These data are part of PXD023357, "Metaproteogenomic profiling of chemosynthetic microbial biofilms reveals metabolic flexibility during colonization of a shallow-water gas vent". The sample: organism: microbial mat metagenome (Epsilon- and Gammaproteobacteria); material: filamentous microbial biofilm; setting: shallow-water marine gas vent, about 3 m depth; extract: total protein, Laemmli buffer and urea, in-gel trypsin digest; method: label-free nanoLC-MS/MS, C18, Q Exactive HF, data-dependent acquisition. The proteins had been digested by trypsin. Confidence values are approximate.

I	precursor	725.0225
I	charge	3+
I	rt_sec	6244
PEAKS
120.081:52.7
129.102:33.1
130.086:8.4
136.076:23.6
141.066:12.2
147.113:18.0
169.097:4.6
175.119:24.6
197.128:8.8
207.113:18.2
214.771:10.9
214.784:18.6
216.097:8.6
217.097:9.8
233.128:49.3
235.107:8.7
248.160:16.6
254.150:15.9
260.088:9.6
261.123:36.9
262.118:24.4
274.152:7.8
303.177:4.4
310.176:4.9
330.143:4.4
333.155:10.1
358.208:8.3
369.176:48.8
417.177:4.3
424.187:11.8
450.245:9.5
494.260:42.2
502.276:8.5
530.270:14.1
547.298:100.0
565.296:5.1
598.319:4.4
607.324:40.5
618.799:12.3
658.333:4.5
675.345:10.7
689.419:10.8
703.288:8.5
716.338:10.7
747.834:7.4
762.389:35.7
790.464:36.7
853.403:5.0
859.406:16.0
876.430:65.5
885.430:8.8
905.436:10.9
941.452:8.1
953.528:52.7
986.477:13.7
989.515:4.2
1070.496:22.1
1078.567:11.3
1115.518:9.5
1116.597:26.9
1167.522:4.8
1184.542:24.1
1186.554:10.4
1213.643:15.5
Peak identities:
| m/z | ion |
|---|---|
| 175.119 | y1 |
| 303.177 | y2 |
| 450.245 | y3 |
| 547.298 | y4 |
| 274.152 | y4²⁺ |
| 762.389 | y6 |
| 876.430 | y7 |
| 989.515 | y8 |
| 141.066 | b2 |
| 254.150 | b3 |
| 369.176 | b4 |
| 941.452 | b9 |
| 1070.496 | b10 |
| 1184.542 | b11 |
| 530.270 | y4-NH3 |
| 658.333 | y5-NH3 |
| 859.406 | y7-NH3 |
| 565.296 | b6-H2O |
| 1167.522 | b11-NH3 |
| 853.403 | b16-H2O²⁺ |
| 216.097 | int. SQ |
| 330.143 | int. NSQ |
| 120.081 | Imm-F |
Putative peptide: [Delta:H(2)C(2)]-GGLDLTKDDENINSQPFQR
ID confidence: strong
Runners-up: none found
Error: +0.4 ppm
Share of listed intensity explained: 42%
Bond coverage: 12 of 18
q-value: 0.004